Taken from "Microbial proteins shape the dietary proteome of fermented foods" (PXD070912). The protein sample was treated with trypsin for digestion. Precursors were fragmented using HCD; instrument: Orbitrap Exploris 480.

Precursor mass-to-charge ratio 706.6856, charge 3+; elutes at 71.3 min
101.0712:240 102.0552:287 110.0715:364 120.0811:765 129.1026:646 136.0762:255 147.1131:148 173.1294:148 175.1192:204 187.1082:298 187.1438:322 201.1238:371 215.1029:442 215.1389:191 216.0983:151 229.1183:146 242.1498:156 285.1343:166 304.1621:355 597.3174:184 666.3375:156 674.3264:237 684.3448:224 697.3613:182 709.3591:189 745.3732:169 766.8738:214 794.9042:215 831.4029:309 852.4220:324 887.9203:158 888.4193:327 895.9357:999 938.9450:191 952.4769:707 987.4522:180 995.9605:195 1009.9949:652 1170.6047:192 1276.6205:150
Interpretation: VDISDVNVDKFDDKYFAK, almost certain
Chemical formula: C96H144N22O32 | Monoisotopic mass: 2117.0317 Da | Matched intensity: 55% | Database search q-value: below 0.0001 | Measured neutral mass: 2117.035 Da | Residues the ladder does not order: N7-V8, D9-D12, D13-A17
What each peak is: immonium F (120.0811) | y_1-H2O (129.1026) | immonium Y (136.0762) | y_1 (147.1131) | a_2 (187.1082) | y_2-NH3 (201.1238) | b_2 (215.1029) | DI internal (229.1183) | b_12++ (674.3264) | y_12++ (745.3732) | y_13++ (794.9042) | y_14++ (852.4220) | y_15++ (895.9357) | y_16++ (952.4769) | y_17++ (1009.9949) | y_10 (1276.6205)